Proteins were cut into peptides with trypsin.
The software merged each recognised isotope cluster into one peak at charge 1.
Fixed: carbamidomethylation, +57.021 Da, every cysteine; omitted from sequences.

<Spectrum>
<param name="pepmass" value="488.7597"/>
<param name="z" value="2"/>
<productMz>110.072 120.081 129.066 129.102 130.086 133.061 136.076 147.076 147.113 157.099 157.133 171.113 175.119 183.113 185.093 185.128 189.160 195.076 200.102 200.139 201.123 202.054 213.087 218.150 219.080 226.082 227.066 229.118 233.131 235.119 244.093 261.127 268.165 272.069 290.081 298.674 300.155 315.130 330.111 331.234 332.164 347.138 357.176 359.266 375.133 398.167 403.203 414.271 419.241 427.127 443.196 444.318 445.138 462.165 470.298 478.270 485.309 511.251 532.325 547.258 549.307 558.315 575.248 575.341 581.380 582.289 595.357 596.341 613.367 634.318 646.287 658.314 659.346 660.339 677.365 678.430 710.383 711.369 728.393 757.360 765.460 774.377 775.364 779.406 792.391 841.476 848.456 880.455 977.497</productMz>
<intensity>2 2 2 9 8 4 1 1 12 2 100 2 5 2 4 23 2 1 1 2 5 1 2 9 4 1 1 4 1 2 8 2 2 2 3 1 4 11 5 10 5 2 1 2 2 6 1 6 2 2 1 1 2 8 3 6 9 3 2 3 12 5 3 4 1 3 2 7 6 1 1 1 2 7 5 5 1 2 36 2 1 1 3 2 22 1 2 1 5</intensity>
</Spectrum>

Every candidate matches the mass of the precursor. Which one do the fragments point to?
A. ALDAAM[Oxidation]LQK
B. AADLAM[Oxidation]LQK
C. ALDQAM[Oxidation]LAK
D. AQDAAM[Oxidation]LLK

Option C. Matched fragment ions of the b and y series: 5 for A, 1 for B, 10 for C and 3 for D.

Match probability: 99%
Fragment assignments:
129.102 → y1-H2O
130.086 → y1-NH3
147.113 → y1
157.133 → a2
185.128 → b2
200.102 → int QA
200.139 → y2-H2O
201.123 → y2-NH3
218.150 → y2
219.080 → int AM[Oxidation]
229.118 → int LD
233.131 → int M[Oxidation]L-CO
244.093 → int DQ
261.127 → int M[Oxidation]L
300.155 → b3
315.130 → int DQA
331.234 → y3
332.164 → int AM[Oxidation]L
347.138 → int QAM[Oxidation]
357.176 → int LDQ
403.203 → int AM[Oxidation]LA
414.271 → y4-CH4SO
462.165 → int DQAM[Oxidation]
478.270 → y4
485.309 → y5-CH4SO
549.307 → y5
582.289 → b6-CH4SO
613.367 → y6-CH4SO
646.287 → b6
660.339 → y6-NH3
677.365 → y6
728.393 → y7-CH4SO
774.377 → y7-H2O
775.364 → y7-NH3
792.391 → y7
841.476 → y8-CH4SO